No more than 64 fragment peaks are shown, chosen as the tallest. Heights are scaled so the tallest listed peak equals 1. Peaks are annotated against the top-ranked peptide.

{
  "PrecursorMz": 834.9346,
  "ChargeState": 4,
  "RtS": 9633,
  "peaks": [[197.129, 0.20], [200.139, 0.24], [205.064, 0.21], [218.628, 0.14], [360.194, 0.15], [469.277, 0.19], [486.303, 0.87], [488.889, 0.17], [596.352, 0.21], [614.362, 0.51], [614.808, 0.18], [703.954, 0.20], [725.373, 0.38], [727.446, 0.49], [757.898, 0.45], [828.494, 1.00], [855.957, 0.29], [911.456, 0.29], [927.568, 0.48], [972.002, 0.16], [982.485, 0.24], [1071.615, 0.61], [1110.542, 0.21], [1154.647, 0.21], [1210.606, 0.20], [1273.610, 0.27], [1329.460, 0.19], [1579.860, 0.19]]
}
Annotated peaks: 197.129: int(PV) | 200.139: a2 | 205.064: int(M(+15.99)G) | 360.194: int(PVY) | 469.277: y4-17 | 486.303: y4 | 596.352: y5-18 | 614.362: y5 | 725.373: b6 | 727.446: y6 | 757.898: b12^2 | 828.494: y7 | 855.957: b14^2 | 911.456: b7 | 927.568: y8 | 972.002: b16-18^2 | 982.485: b8 | 1071.615: y10 | 1110.542: b9 | 1154.647: y11-64 | 1273.610: b10
Interpretation: LNNHFVWAQYKIPVYSSAM(+15.99)GSVTLQPTLR
Chance of being right: 0.90
Molecular formula: C153H234N40O42S
Calculated monoisotopic mass: 3335.7125 Da
Precursor error: -1.0 ppm
Stretches of unproven order: L1-V6, K11-I12, P13-V14, Y15-M19, G20-S21, P26-R29

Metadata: Source species: Chlorobaculum tepidum TLS. Sample conditions: material: whole cell lysate; time: 40 hours post incubation. The peptides come from proteins digested with trypsin. The fragments were produced by HCD.